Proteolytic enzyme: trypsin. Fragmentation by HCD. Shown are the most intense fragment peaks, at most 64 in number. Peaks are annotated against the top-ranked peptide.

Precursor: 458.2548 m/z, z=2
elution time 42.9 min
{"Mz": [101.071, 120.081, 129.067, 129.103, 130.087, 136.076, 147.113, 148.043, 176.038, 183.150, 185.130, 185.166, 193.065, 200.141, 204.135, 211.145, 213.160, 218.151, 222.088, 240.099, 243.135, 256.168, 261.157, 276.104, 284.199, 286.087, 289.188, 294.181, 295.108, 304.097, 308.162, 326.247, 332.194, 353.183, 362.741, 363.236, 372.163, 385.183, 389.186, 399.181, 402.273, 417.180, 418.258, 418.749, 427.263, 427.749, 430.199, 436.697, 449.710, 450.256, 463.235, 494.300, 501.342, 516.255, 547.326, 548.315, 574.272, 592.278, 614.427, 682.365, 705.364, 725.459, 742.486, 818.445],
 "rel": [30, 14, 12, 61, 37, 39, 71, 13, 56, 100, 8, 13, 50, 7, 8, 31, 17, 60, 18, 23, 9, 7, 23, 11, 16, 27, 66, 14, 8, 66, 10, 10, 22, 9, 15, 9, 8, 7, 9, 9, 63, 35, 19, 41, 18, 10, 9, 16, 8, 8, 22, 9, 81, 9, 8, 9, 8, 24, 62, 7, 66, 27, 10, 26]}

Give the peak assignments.
a2 = 183.15; y1 = 147.11; y7 = 705.36; y1-18 = 129.10; y1-17 = 130.09; b2 = 211.15; y8 = 818.45; y6 = 592.28; y3 = 261.16; y4 = 332.19; y5 = 463.24; y7^2 = 353.18; y2 = 204.14; y6-18 = 574.27

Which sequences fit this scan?
PIIEMAGGK
Confidence: high
Alternative assignments: none close

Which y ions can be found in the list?
y1, y2, y3, y4, y5, y6, y7 and y8.

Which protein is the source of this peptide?
Large ribosomal subunit protein bL28m (MRPL24, P36525), residues 174 to 182.

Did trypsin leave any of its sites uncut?
None were missed.